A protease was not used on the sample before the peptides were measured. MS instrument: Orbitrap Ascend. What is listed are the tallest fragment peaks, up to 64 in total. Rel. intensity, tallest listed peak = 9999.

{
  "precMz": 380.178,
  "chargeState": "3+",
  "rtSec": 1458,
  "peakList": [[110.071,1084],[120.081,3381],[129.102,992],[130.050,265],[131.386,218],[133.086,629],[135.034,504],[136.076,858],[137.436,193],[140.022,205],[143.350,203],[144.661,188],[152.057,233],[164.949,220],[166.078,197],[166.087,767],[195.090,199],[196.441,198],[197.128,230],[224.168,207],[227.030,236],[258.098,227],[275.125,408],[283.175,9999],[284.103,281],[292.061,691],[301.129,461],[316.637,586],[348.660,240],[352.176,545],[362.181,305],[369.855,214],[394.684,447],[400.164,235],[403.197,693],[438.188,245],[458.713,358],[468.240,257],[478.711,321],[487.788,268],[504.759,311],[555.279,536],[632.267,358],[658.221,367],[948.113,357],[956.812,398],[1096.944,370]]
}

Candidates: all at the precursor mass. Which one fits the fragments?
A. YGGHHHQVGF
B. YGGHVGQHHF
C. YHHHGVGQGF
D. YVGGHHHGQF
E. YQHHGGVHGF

Choose C, YHHHGVGQGF. Matches (b and y ions) = 2 for A, 1 for B, 7 for C, 2 for D and 2 for E.

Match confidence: very high
Fragment annotation:
110.071	imm H
120.081	imm F
136.076	imm Y
166.087	y1
301.129	b2
316.637	b5²⁺
394.684	b7²⁺
438.188	b3
458.713	b8²⁺
478.711	b9-NH3²⁺
632.267	b5